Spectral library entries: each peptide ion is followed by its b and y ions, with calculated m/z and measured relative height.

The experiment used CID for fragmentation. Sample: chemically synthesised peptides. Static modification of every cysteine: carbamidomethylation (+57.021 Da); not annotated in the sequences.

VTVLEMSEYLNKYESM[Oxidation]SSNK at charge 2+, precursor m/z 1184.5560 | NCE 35
542.318 <12%>(b(5))  582.255 <12%>(y(5))  669.287 <62%>(y(6))  740.343 <25%>(y(12) 2+)  798.330 <25%>(y(7))
889.434 <38%>(b(8))  913.900 <38%>(y(15) 2+)  961.393 <100%>(y(8))  967.450 <12%>(b(16) 2+)  1034.964 <62%>(y(17) 2+)
1052.497 <50%>(b(9))  1084.498 <38%>(y(18) 2+)  1089.488 <50%>(y(9))  1111.503 <25%>(b(19) 2+)  1135.022 <50%>(y(19) 2+)
1165.581 <62%>(b(10))  1203.531 <62%>(y(10))  1279.624 <25%>(b(11))  1316.615 <62%>(y(11))  1479.678 <75%>(y(12))
1570.782 <50%>(b(13))  1608.721 <12%>(y(13))  1695.753 <38%>(y(14))  1699.825 <88%>(b(14))  1786.857 <12%>(b(15))
1826.794 <25%>(y(15))  1955.836 <12%>(y(16))

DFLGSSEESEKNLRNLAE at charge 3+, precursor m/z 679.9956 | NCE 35
263.103 <11%>(b(2))  376.187 <6%>(b(3))  433.208 <2%>(b(4))  520.240 <1%>(b(5))  587.315 <3%>(y(10) 2+)
602.326 <2%>(y(5))  607.272 <2%>(b(6))  651.836 <4%>(y(11) 2+)  662.289 <4%>(b(12) 2+)  716.357 <3%>(y(12) 2+)
718.831 <1%>(b(13) 2+)  759.873 <9%>(y(13) 2+)  796.881 <2%>(b(14) 2+)  803.389 <12%>(y(14) 2+)  831.900 <100%>(y(15) 2+)
888.442 <84%>(y(16) 2+)  910.445 <11%>(b(16) 2+)  945.963 <38%>(b(17) 2+)

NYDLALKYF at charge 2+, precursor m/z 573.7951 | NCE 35
166.086 <11%>(y(1))  278.114 <36%>(b(2))  329.150 <100%>(y(2))  393.140 <22%>(b(3))  409.724 <14%>(b(7) 2+)
457.245 <62%>(y(3))  491.256 <16%>(b(8) 2+)  506.225 <27%>(b(4))  516.774 <7%>(y(8) 2+)  577.262 <3%>(b(5))
641.366 <51%>(y(5))  690.346 <76%>(b(6))  754.450 <23%>(y(6))  818.441 <78%>(b(7))  869.477 <77%>(y(7))
981.504 <77%>(b(8))

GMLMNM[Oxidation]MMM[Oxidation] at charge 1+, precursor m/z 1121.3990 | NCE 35
428.134 <4%>(y(3))  433.194 <2%>(b(4))  547.237 <5%>(b(5))  575.170 <32%>(y(4))  689.213 <49%>(y(5))
694.272 <21%>(b(6))  820.253 <40%>(y(6))  825.313 <28%>(b(7))  933.337 <68%>(y(7))  956.353 <100%>(b(8))
1064.378 <2%>(y(8))

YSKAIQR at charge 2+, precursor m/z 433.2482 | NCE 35
175.119 <11%>(y(1))  251.103 <9%>(b(2))  303.178 <12%>(y(2))  308.200 <63%>(y(5) 2+)  351.716 <47%>(y(6) 2+)
379.198 <8%>(b(3))  416.262 <49%>(y(3))  450.235 <12%>(b(4))  487.299 <100%>(y(4))  563.319 <4%>(b(5))
615.394 <36%>(y(5))  691.377 <3%>(b(6))  702.426 <13%>(y(6))

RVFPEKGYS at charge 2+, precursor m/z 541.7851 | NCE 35
250.653 <3%>(b(4) 2+)  256.177 <6%>(b(2))  269.113 <12%>(y(2))  340.666 <9%>(y(6) 2+)  379.221 <12%>(b(6) 2+)
403.245 <100%>(b(3))  407.732 <22%>(b(7) 2+)  454.230 <19%>(y(4))  463.735 <9%>(y(8) 2+)  489.264 <75%>(b(8) 2+)
500.298 <6%>(b(4))  629.341 <59%>(b(5))  680.325 <19%>(y(6))  757.436 <75%>(b(6))  814.457 <22%>(b(7))

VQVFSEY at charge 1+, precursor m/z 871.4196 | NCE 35
311.124 <2%>(y(2))  327.203 <6%>(b(3))  398.156 <11%>(y(3))  474.271 <13%>(b(4))  545.224 <11%>(y(4))
561.303 <18%>(b(5))  644.293 <19%>(y(5))  690.346 <100%>(b(6))

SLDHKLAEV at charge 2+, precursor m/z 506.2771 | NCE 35
201.123 <18%>(b(2))  247.129 <4%>(y(2))  316.150 <8%>(b(3))  318.166 <2%>(y(3))  347.698 <4%>(b(6) 2+)
348.706 <17%>(y(6) 2+)  383.216 <5%>(b(7) 2+)  406.219 <60%>(y(7) 2+)  431.250 <5%>(y(4))  447.738 <100%>(b(8) 2+)
453.209 <27%>(b(4))  462.761 <8%>(y(8) 2+)  559.345 <12%>(y(5))  581.304 <8%>(b(5))  694.388 <28%>(b(6))
696.404 <25%>(y(6))  765.425 <26%>(b(7))  811.431 <41%>(y(7))  894.468 <10%>(b(8))

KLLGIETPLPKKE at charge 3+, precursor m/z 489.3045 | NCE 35
148.060 <6%>(y(1))  242.186 <6%>(b(2))  251.155 <7%>(y(4) 2+)  263.192 <5%>(b(5) 2+)  276.155 <13%>(y(2))
307.697 <2%>(y(5) 2+)  327.713 <2%>(b(6) 2+)  355.270 <15%>(b(3))  356.224 <59%>(y(6) 2+)  378.237 <7%>(b(7) 2+)
404.250 <13%>(y(3))  406.747 <48%>(y(7) 2+)  412.292 <9%>(b(4))  426.763 <6%>(b(8) 2+)  471.269 <28%>(y(8) 2+)
483.305 <2%>(b(9) 2+)  501.303 <74%>(y(4))  525.376 <12%>(b(5))  527.811 <5%>(y(9) 2+)  531.832 <4%>(b(10) 2+)
556.322 <38%>(y(10) 2+)  595.879 <16%>(b(11) 2+)  612.864 <100%>(y(11) 2+)  614.387 <12%>(y(5))  654.419 <36%>(b(6))
659.926 <61%>(b(12) 2+)  669.406 <68%>(y(12) 2+)  711.440 <51%>(y(6))  755.466 <28%>(b(7))  812.488 <9%>(y(7))
852.519 <2%>(b(8))  941.530 <3%>(y(8))  965.603 <4%>(b(9))  1111.636 <2%>(y(10))

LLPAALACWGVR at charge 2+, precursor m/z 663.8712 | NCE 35
274.187 <2%>(y(2))  331.209 <2%>(y(3))  466.302 <3%>(b(5))  517.288 <2%>(y(4))  550.787 <100%>(y(10) 2+)
579.386 <5%>(b(6))  650.424 <4%>(b(7))  677.319 <6%>(y(5))  748.356 <7%>(y(6))  810.454 <2%>(b(8))
861.440 <4%>(y(7))  932.477 <2%>(y(8))  996.534 <2%>(b(9))  1053.555 <2%>(b(10))  1100.567 <5%>(y(10))
1152.623 <2%>(b(11))

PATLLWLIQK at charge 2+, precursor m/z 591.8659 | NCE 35
270.145 <13%>(b(3))  275.171 <7%>(y(2))  383.229 <20%>(b(4))  388.255 <20%>(y(3))  457.297 <4%>(y(7) 2+)
496.313 <43%>(b(5))  501.340 <43%>(y(4))  543.340 <13%>(y(9) 2+)  682.392 <30%>(b(6))  687.419 <100%>(y(5))
795.476 <22%>(b(7))  800.503 <65%>(y(6))  908.560 <15%>(b(8))  913.587 <24%>(y(7))  1014.635 <59%>(y(8))
1036.619 <20%>(b(9))  1085.672 <9%>(y(9))

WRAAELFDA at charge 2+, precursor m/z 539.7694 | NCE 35
205.082 <10%>(y(2))  343.188 <3%>(b(2))  352.150 <7%>(y(3))  437.732 <12%>(b(7) 2+)  465.234 <6%>(y(4))
485.262 <6%>(b(4))  495.246 <100%>(b(8) 2+)  594.277 <3%>(y(5))  614.305 <12%>(b(5))  727.389 <27%>(b(6))
736.351 <3%>(y(7))  874.457 <39%>(b(7))  989.484 <1%>(b(8))